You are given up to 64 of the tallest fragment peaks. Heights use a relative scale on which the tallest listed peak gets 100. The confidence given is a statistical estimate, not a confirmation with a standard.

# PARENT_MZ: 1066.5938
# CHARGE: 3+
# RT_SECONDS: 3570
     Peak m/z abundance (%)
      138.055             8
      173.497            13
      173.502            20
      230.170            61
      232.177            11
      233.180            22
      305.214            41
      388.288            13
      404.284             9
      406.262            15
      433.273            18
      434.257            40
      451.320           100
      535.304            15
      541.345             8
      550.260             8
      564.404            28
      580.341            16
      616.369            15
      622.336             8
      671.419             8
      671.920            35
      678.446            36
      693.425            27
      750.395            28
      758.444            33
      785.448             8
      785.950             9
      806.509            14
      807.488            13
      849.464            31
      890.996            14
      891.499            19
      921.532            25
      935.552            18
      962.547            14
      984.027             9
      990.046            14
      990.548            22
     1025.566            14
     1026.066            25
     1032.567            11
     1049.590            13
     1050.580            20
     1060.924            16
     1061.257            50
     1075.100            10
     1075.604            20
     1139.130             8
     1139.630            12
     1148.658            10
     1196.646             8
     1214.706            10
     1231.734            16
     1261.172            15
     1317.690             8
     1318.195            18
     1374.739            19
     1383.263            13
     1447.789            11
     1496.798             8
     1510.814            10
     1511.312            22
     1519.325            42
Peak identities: cleaved tag (305.214), a1 (406.262), b1 (434.257), y1 (451.320), b2 (535.304), internal PGPSPN (550.260), y2 (564.404), b8++ (616.369), b3 (622.336), y3 (678.446), b4 (750.395), b12++ (785.448), b12++ isotope (785.950), y4 (807.488), b5 (849.464), b14++ (890.996), b14++ isotope (891.499), y5 (921.532), b6 (962.547), y16++ (984.027), b16++ (990.046), b16++ isotope (990.548), b17++ (1025.566), b17++ isotope (1026.066), y6-NH3 (1032.567), y6 (1049.590), prec-NH3+++ (1060.924), prec-NH3+++ isotope (1061.257), b18++ (1075.100), b18++ isotope (1075.604), b19++ (1139.130), b19++ isotope (1139.630), y7 (1148.658), b8-NH3 (1214.706), b8 (1231.734), b22++ (1317.690), b22++ isotope (1318.195)
Rank 1: [+304.2071]-ETSQVILRPGPSPNPTAVQNENLK[+304.2071] (prob. 99%)
Modified residues: a TMTpro tag on the N-terminus and a TMTpro tag on K24; Explained intensity: 60%; Cleavages seen: 17 of 23; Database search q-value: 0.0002; Protein match: Kinase D-interacting substrate of 220 kDa (Kidins220, Q9EQG6); Protein positions: 1699-1722

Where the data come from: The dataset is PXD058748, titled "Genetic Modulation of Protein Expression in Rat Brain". Taxon: Rattus norvegicus. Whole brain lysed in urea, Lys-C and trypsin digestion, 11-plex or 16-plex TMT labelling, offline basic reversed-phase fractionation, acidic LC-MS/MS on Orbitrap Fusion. Conditions of this sample: material: whole brain. Cleaved with trypsin. Run on Orbitrap Fusion, fragmented with HCD.